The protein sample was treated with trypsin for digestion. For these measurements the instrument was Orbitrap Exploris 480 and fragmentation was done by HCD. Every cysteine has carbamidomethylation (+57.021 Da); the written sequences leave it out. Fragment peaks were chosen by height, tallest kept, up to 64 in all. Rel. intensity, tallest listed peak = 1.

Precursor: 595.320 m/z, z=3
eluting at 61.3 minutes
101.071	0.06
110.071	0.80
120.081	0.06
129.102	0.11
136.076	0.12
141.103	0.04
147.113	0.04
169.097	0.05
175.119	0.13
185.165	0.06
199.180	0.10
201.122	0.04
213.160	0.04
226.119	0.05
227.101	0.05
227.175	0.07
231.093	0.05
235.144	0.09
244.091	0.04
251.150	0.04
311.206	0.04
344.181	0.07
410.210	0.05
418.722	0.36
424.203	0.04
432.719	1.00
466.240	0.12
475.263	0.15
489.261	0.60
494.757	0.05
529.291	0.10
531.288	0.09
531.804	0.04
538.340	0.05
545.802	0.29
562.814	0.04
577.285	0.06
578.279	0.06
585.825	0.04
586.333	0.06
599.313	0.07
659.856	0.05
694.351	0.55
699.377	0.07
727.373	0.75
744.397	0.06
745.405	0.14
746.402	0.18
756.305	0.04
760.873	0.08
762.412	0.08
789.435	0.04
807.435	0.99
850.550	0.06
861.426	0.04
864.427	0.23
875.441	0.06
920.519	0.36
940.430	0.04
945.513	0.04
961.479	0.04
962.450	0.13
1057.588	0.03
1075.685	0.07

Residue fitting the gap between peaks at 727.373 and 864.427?
The separation is 137.054, consistent with histidine (H) at residue mass 137.059.

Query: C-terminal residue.
That is arginine (R).

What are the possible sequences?
LREEAQHLLVEYQR (near certain, 99%)

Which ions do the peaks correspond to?
101.071	Imm-Q
110.071	Imm-H
136.076	Imm-Y
175.119	y1
185.165	int. LV-CO
199.180	int. LL-CO
213.160	int. LV
227.175	int. LL
251.150	int. HL
424.203	b7-NH3(2+)
432.719	b7(2+)
466.240	y3
489.261	b8(2+)
529.291	y8(2+)
545.802	b9(2+)
586.333	b10-H2O(2+)
599.313	b5
659.856	b11(2+)
694.351	y5
699.377	a6
727.373	b6
807.435	y6
864.427	b7
920.519	y7
1057.588	y8

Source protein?
ATP synthase subunit b 1 (atpF1, Q1MKS9, Rhizobium johnstonii), residues 51 to 64.

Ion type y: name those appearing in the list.
y1, y3, y5, y6, y7 and y8.